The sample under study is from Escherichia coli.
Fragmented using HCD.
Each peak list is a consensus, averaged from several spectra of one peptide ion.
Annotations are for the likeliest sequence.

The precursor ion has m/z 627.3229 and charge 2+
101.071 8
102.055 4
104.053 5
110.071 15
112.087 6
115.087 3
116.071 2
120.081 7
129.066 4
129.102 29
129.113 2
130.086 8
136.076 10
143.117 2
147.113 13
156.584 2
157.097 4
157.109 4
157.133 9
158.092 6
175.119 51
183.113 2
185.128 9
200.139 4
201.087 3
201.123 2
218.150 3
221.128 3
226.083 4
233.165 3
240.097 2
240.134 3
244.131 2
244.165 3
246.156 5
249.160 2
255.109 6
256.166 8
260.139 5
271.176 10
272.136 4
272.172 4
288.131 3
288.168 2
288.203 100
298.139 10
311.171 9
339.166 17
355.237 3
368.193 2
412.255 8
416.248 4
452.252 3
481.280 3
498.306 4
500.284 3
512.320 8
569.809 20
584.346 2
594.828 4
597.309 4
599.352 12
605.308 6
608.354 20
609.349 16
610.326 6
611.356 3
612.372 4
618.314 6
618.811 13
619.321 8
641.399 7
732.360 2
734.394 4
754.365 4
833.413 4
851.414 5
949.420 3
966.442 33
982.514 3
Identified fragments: 110.071 = immonium H, 112.087 = immonium R-NH3, 120.081 = immonium F, 129.113 = immonium R, 157.109 = y1-H2O, 158.092 = y1-NH3, 175.119 = y1, 255.109 = b2-NH3, 271.176 = y2-NH3, 272.136 = b2, 288.203 = y2, 500.284 = y4, 569.809 = y9(2+), 618.314 = prec-H2O(2+), 618.811 = prec-NH3(2+), 619.321 = prec-NH3(2+) iso1, 734.394 = y6, 754.365 = b6, 833.413 = b7-H2O, 851.414 = b7, 949.420 = b8-NH3, 966.442 = b8, 982.514 = y8
ID: DRFTPHPDLR (firm)
Calculated monoisotopic mass: 1252.6313 Da | Bonds covered: 7 of 9 | Source protein: Glutarate 2-hydroxylase (glaH, P76621) | Position in protein: 295-304 | Order taken from the database: F3-T4, P5-H6